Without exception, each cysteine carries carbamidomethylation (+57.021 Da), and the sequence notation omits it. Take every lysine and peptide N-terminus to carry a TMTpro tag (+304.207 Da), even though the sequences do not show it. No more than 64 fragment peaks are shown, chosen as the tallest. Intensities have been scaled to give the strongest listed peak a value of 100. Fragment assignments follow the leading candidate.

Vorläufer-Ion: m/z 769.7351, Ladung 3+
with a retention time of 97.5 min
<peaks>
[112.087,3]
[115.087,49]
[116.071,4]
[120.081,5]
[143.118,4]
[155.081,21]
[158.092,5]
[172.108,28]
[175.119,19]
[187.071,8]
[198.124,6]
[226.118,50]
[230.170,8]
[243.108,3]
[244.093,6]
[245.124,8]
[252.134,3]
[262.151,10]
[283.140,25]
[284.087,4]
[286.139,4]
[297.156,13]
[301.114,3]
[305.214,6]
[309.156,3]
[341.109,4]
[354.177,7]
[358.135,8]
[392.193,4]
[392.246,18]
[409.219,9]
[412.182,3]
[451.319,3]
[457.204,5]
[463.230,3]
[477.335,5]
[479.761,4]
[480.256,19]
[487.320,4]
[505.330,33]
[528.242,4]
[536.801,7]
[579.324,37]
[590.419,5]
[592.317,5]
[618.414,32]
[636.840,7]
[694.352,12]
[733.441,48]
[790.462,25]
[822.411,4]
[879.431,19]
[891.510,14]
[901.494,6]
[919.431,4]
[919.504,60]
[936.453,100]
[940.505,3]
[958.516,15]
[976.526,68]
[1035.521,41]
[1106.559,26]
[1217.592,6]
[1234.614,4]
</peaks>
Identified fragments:
* 175.119 = y1 +R
* 262.151 = y2 +S
* 409.219 = y3 +F
* 480.256 = y4 +A
* 579.324 = y5 +V
* 694.352 = y6 +D
* 822.411 = y7 +Q
* 879.431 = y8 +G
* 936.453 = y9 +G
* 1035.521 = y10 +V
* 1106.559 = y11 +A
* 1234.614 = y12 +Q
* 392.246 = b1 +S
* 505.330 = b2 +L
* 618.414 = b3 +L
* 733.441 = b4 +D
* 790.462 = b5 +G
* 919.504 = b6 +E
* 976.526 = b7 +G
* 158.092 = y1-NH3
* 245.124 = y2-NH3
* 392.193 = y3-NH3
* 463.230 = y4-NH3
* 919.431 = y9-NH3
* 1217.592 = y12-NH3
* 487.320 = b2-H2O
* 901.494 = b6-H2O
* 958.516 = b7-H2O
* 477.335 = a2
* 590.419 = a3
* 891.510 = a6
* 155.081 = int(GP)
* 187.071 = int(GE)
* 198.124 = int(PQ-CO)
* 226.118 = int(PQ)
* 243.108 = int(GGQ)
* 244.093 = int(QD)
* 283.140 = int(GPQ)
* 286.139 = int(LDG)
* 297.156 = int(PQA)
* 301.114 = int(GQD)
* 354.177 = int(GPQA)
* 358.135 = int(GGQD)
* 412.182 = int(EGPQ)
* 112.087 = immonium R-NH3
* 120.081 = immonium F
* 305.214 = intact tag
Hits:
1. SLLDGEGPQAVGGQDVAFSR, probability 99%
PTMs: only the fixed ones
Molecular formula: C93[13C]7H160N26[15N]2O34
Mass error: +0.3 ppm
Share of listed intensity explained: 85%
Backbone bonds with an ion: 19 of 19
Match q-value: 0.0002
Species: Homo sapiens
Residues whose order the peaks leave open: none

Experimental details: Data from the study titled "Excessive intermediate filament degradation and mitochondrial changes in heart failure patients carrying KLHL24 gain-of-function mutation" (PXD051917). The biological material was derived from Homo sapiens. Peptides were produced with trypsin as the protease. MS instrument: Orbitrap Exploris 480 | fragmentation: HCD.